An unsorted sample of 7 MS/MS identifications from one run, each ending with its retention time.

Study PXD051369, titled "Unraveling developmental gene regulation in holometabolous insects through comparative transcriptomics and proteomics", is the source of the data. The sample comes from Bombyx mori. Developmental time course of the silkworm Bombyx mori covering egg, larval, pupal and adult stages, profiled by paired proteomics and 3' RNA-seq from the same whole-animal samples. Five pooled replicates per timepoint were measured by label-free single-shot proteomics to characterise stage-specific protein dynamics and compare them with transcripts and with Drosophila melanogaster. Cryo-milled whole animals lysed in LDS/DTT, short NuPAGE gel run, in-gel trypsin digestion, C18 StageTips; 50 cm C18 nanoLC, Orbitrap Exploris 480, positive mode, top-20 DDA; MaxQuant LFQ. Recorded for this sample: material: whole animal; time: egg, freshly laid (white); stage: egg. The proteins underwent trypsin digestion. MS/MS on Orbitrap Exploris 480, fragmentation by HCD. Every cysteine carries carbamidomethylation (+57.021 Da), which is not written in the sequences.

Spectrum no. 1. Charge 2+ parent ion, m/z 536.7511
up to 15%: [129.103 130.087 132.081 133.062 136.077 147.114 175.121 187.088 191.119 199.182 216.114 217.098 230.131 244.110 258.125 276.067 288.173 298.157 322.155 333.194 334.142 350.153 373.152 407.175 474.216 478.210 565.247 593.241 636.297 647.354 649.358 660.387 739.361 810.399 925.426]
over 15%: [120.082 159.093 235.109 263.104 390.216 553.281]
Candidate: FDAWYGWK
Certainty: confident
Fragment annotation:
147.11  y1
333.19  y2
390.22  y3
553.28  y4
739.36  y5
810.40  y6
925.43  y7
263.10  b2
334.14  b3
129.10  y1-H2O
130.09  y1-NH3
235.11  a2
216.11  internal-GW-CO
230.13  internal-AW-CO
244.11  internal-GW
258.13  internal-AW
322.16  internal-WY-CO
350.15  internal-WY
373.15  internal-DAW
407.18  internal-WYG
478.21  internal-AWYG
120.08  immonium F
136.08  immonium Y
159.09  immonium W
tR = 93.8 min

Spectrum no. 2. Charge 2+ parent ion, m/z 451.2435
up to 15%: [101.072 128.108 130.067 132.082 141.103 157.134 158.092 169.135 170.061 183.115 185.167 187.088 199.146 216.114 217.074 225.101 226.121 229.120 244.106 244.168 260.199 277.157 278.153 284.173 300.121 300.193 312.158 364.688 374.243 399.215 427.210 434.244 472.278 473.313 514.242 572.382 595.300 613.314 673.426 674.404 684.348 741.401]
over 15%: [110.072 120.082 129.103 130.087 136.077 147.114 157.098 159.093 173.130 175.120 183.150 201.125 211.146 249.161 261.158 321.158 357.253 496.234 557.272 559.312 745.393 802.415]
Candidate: VGWSDPIK
Certainty: confident
Fragment annotation:
147.11  y1
260.20  y2
357.25  y3
472.28  y4
559.31  y5
745.39  y6
802.42  y7
157.10  b2
130.09  y1-NH3
364.69  y6-NH3(2+)
129.10  a2
183.15  internal-PI-CO
211.15  internal-PI
300.12  internal-SDP
159.09  immonium W
tR = 67.4 min

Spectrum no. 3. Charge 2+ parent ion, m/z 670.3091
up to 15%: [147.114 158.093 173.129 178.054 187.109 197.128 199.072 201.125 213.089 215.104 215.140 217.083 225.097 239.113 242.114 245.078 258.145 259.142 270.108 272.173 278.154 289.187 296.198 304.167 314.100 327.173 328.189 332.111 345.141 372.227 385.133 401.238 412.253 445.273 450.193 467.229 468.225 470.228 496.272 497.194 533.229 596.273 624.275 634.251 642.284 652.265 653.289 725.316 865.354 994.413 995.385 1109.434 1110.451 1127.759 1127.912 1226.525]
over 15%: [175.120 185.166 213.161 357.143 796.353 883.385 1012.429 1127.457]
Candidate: LVDESAEEYER
Certainty: confident
Fragment annotation:
175.12  y1
304.17  y2
467.23  y3
596.27  y4
725.32  y5
796.35  y6
883.39  y7
1012.43  y8
1127.46  y9
1226.53  y10
213.16  b2
328.19  b3
158.09  y1-NH3
994.41  y8-H2O
185.17  a2
187.11  internal-VD-CO
199.07  internal-ES-H2O
215.10  internal-VD
217.08  internal-ES
245.08  internal-DE
314.10  internal-DES-H2O
332.11  internal-DES
tR = 46.0 min

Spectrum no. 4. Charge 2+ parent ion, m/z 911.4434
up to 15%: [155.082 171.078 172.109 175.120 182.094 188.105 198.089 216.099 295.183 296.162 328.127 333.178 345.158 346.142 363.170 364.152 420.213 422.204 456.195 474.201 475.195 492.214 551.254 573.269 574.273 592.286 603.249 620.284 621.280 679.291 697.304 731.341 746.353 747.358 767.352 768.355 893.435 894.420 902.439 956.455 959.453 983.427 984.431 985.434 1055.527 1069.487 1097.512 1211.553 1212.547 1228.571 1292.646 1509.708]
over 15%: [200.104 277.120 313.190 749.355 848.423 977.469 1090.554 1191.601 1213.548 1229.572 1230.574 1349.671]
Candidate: QALCGTTIEVPTMSGEK
Certainty: confident
Fragment annotation:
333.18  y3
420.21  y4
551.25  y5
749.36  y7
848.42  y8
977.47  y9
1090.55  y10
1191.60  y11
1292.65  y12
1349.67  y13
1509.71  y14
200.10  b2
313.19  b3
731.34  y7-H2O
959.45  y9-H2O
746.35  y14-H2O(2+)
182.09  b2-H2O
296.16  b3-NH3
456.20  b4-NH3
956.46  b9-H2O
1055.53  b10-H2O
172.11  a2
902.44  precursor-H2O(2+)
603.25  internal-PTMSGE
tR = 85.6 min

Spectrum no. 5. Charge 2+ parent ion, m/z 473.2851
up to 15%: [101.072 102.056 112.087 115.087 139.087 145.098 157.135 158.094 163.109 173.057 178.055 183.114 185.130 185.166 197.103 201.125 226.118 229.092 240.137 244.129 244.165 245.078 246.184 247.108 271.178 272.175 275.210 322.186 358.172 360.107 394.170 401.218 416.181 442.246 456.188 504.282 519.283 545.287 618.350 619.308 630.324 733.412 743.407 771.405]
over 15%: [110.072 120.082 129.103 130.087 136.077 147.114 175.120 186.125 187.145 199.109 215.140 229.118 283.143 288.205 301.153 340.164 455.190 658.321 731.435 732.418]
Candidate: TILVDEKK
Certainty: confident
Fragment annotation:
147.11  y1
275.21  y2
519.28  y4
618.35  y5
731.44  y6
215.14  b2
129.10  y1-H2O
130.09  y1-NH3
187.15  a2
102.06  immonium E
tR = 34.4 min

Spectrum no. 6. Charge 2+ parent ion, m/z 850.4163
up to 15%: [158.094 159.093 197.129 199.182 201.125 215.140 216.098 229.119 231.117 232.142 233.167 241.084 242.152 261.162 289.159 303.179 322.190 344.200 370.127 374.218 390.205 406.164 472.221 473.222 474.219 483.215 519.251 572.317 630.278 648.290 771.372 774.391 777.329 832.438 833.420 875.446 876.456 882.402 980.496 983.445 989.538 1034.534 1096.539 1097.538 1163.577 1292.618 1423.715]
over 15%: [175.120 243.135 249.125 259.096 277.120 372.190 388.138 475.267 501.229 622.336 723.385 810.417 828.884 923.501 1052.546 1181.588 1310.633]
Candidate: EFIEEEISTFTAAGR
Certainty: confident
Fragment annotation:
175.12  y1
232.14  y2
303.18  y3
374.22  y4
475.27  y5
622.34  y6
723.39  y7
810.42  y8
923.50  y9
1052.55  y10
1181.59  y11
1310.63  y12
1423.72  y13
277.12  b2
390.21  b3
519.25  b4
648.29  b5
777.33  b6
158.09  y1-NH3
1034.53  y10-H2O
1163.58  y11-H2O
1292.62  y12-H2O
630.28  b5-H2O
249.13  a2
201.13  internal-IS
215.14  internal-IE-CO
233.17  internal-FI-CO
241.08  internal-EE-H2O
243.14  internal-IE
259.10  internal-EE
261.16  internal-FI
370.13  internal-EEE-H2O
388.14  internal-EEE
tR = 106.8 min

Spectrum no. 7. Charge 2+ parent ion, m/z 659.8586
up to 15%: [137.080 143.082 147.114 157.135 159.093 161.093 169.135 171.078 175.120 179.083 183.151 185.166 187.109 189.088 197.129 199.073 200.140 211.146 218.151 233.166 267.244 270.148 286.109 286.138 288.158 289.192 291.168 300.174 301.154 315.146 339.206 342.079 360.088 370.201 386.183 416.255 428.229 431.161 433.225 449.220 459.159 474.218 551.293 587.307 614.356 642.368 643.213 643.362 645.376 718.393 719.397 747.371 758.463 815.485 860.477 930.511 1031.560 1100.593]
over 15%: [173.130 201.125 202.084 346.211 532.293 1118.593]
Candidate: SISTDGLLWGAAK
Certainty: confident
Fragment annotation:
147.11  y1
218.15  y2
289.19  y3
346.21  y4
532.29  y5
645.38  y6
758.46  y7
815.49  y8
930.51  y9
1031.56  y10
1118.59  y11
201.13  b2
288.16  b3
200.14  y2-H2O
270.15  b3-H2O
173.13  a2
143.08  internal-AA
161.09  internal-ST-CO
171.08  internal-ST-H2O
189.09  internal-ST
300.17  internal-LW
315.15  internal-WGA
386.18  internal-WGAA
159.09  immonium W
tR = 94.5 min